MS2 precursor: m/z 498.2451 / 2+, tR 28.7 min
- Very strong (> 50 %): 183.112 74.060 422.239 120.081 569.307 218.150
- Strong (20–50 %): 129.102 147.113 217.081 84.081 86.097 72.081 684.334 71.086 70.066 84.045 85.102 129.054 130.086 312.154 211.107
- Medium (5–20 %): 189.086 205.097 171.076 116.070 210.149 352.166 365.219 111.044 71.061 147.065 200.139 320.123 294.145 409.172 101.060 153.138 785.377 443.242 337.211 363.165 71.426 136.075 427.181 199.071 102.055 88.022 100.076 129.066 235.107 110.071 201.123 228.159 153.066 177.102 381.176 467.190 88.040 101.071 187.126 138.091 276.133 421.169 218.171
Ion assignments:
147.113 y1
218.150 y2
365.219 y3
422.239 y4
569.307 y5
684.334 y6
785.377 y7
211.107 b2
312.154 b3
427.181 b4
129.102 y1-H2O
130.086 y1-NH3
200.139 y2-H2O
201.123 y2-NH3
294.145 b3-H2O
409.172 b4-H2O
84.045 a1
183.112 a2
177.102 int(FG-CO)
189.086 int(TD-CO)
199.071 int(TD-H2O)
205.097 int(FG)
217.081 int(TD)
276.133 int(GFA)
320.123 int(DFG)
352.166 int(FGF)
421.169 int(TDFG)
467.190 int(DFGF)
72.081 V immonium
74.060 T immonium
84.081 K-NH3 immonium
88.040 D immonium
101.071 Q immonium
120.081 F immonium
Assignment: [-17.0265]-QVTDFGFAK (confidence 0.99)
Modifications: cyclisation to pyroglutamate on the N-terminus
Monoisotopic mass: 994.4760 Da
Bonds covered: 7 of 8
Neutral mass: 994.476 Da
Residues whose order the peaks leave open: Q1-V2

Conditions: The biological material was derived from Homo sapiens. Immunopeptidomes of renal cell carcinoma tumours from 13 patients were profiled to find tumour-specific HLA class I ligands and neoantigens. Patient exome sequencing gave personalised protein databases. Peptides were identified by database search and de novo sequencing, and each tumour's peptides were fractionated and run as a fraction series. Sample details: material: kidney tumour tissue; clinical group: renal cell carcinoma; extract: HLA class I immunopeptides (W6/32 immunoprecipitation); fraction: 4. Sample preparation did not include digestion with a protease. Mass spectrometer: Q Exactive HF.